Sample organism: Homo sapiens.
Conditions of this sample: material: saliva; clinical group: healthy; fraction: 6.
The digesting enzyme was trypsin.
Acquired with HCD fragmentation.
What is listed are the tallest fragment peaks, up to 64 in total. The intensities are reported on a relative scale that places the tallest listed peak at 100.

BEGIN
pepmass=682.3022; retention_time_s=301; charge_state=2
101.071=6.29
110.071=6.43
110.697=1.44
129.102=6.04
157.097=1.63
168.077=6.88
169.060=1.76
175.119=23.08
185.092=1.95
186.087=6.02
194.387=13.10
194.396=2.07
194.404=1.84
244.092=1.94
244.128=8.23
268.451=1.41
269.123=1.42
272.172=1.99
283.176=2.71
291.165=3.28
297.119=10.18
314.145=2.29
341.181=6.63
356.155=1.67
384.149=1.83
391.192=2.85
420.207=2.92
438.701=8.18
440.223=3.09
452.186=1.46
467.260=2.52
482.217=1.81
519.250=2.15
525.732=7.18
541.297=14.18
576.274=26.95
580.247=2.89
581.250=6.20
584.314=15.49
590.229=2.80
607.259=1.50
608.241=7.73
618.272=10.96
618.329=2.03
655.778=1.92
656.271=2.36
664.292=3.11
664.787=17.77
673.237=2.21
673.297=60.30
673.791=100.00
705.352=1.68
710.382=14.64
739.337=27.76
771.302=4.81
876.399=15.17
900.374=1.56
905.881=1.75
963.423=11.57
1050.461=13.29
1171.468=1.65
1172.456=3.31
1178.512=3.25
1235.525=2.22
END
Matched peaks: {"175.119": "y1", "391.192": "y3", "519.250": "y4", "576.274": "y5", "739.337": "y6", "876.399": "y7", "438.701": "y7^2+", "963.423": "y8", "482.217": "y8^2+", "1050.461": "y9", "525.732": "y9^2+", "1178.512": "y10", "1235.525": "y11", "618.272": "y11^2+", "186.087": "b2", "314.145": "b3", "581.250": "y10-NH3^2+", "168.077": "b2-H2O", "169.060": "b2-NH3", "297.119": "b3-NH3", "384.149": "b4-NH3", "607.259": "b6-H2O", "608.241": "b6-NH3", "771.302": "b7-NH3", "1171.468": "b11-H2O", "1172.456": "b11-NH3", "101.071": "a1", "673.297": "prec-H2O^2+", "673.791": "prec-NH3^2+", "110.071": "imm(H)"}
Likeliest peptide: QGQSSHYGQTDR, confident
Mods: none | Calculated mass: 1362.5913 Da | Error: -1.0 ppm | Share of listed intensity explained: 72% | Organism: Homo sapiens | Stretches of unproven order: T10-D11